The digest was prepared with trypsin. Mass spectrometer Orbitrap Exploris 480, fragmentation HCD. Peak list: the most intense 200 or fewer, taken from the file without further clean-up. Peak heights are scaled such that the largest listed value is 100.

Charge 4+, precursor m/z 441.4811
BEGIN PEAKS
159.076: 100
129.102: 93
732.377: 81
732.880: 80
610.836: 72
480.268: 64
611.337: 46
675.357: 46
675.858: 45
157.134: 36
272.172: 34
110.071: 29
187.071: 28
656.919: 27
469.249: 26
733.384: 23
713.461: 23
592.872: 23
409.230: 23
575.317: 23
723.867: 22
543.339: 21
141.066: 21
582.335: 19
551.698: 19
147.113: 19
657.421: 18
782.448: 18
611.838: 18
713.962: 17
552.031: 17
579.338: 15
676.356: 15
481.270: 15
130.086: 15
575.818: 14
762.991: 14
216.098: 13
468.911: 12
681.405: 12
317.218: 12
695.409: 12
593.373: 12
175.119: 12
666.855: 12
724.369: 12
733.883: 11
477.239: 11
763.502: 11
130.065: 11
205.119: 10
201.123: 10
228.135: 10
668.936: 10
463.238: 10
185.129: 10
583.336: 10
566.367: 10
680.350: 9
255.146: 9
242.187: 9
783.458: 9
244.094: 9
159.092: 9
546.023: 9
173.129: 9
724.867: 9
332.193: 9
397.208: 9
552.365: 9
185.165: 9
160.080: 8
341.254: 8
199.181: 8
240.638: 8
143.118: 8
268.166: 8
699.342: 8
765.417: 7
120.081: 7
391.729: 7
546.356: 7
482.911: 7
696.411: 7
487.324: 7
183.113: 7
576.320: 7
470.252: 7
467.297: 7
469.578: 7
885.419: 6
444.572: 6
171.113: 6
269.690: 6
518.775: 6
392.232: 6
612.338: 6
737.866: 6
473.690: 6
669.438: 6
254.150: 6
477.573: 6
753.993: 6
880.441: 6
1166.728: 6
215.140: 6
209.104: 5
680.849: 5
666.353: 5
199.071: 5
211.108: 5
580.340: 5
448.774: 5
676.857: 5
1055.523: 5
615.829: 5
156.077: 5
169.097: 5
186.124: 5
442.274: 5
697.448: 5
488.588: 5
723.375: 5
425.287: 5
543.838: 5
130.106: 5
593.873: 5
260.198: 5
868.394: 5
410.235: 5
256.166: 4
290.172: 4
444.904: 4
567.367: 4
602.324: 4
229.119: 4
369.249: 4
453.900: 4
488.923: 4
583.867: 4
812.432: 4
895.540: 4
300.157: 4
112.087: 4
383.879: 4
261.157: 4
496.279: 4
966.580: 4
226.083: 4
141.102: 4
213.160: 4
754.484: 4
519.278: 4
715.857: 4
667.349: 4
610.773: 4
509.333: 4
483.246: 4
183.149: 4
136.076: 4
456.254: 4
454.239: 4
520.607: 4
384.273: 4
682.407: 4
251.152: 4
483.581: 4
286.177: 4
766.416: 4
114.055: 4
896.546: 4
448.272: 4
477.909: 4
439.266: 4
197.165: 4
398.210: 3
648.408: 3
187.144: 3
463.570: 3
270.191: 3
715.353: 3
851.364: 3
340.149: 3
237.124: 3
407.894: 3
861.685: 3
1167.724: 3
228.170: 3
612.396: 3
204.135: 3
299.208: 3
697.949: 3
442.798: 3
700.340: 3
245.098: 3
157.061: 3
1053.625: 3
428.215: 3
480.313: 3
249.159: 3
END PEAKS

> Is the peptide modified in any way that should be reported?
No modification to report.

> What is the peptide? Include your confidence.
DAINEALRDWVAHPR
Conf.: confident

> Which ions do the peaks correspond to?
| m/z | ion |
|---|---|
| 110.071 | H immonium |
| 112.087 | R-NH3 immonium |
| 157.134 | internal-AI-CO |
| 159.076 | a2 |
| 159.092 | W immonium |
| 160.080 | a2 M+1 |
| 175.119 | y1 |
| 185.129 | internal-AI |
| 187.071 | b2 |
| 205.119 | y3 2+ |
| 209.104 | internal-AH |
| 216.098 | internal-NE-CO |
| 226.083 | internal-NE-H2O |
| 228.135 | internal-IN |
| 240.638 | y4 2+ |
| 244.094 | internal-NE |
| 245.098 | internal-NE M+1 |
| 255.146 | y2-NH3 |
| 270.191 | internal-LR |
| 272.172 | y2 |
| 290.172 | y5 2+ |
| 300.157 | b3 |
| 383.879 | y9 3+ |
| 409.230 | y3 |
| 410.235 | y3 M+1 |
| 428.215 | internal-AINE |
| 456.254 | internal-ALRD |
| 463.238 | y4-NH3 |
| 480.268 | y4 |
| 481.270 | y4 M+1 |
| 488.588 | y12 3+ |
| 488.923 | y12 3+ M+1 |
| 518.775 | y8 2+ |
| 519.278 | y8 2+ M+1 |
| 575.317 | y9 2+ |
| 575.818 | y9 2+ M+1 |
| 576.320 | y9 2+ M+2 |
| 579.338 | y5 |
| 580.340 | y5 M+1 |
| 602.324 | y10-NH3 2+ |
| 610.836 | y10 2+ |
| 611.337 | y10 2+ M+1 |
| 611.838 | y10 2+ M+2 |
| 612.338 | y10 2+ M+3 |
| 666.353 | y11-H2O 2+ |
| 675.357 | y11 2+ |
| 675.858 | y11 2+ M+1 |
| 676.356 | y11 2+ M+2 |
| 676.857 | y11 2+ M+3 |
| 723.375 | y12-H2O 2+ |
| 723.867 | y12-NH3 2+ |
| 724.369 | y12-NH3 2+ M+1 |
| 724.867 | y12-NH3 2+ M+2 |
| 732.377 | y12 2+ |
| 732.880 | y12 2+ M+1 |
| 733.384 | y12 2+ M+2 |
| 733.883 | y12 2+ M+3 |
| 737.866 | b13-NH3 2+ |
| 765.417 | y6 |
| 766.416 | y6 M+1 |
| 880.441 | y7 |
Likely co-fragmented peptide: LGKPAVEVALTVLHAGGK/4 at m/z 440.77, with y1 147.113, b2 171.113, y2 204.135, y3 261.157, b3 299.208, y4 332.193, b5 467.297, y5 469.249, b6 566.367, y6 582.335, y7 681.405, b7 695.409, y8 782.448, y9 895.540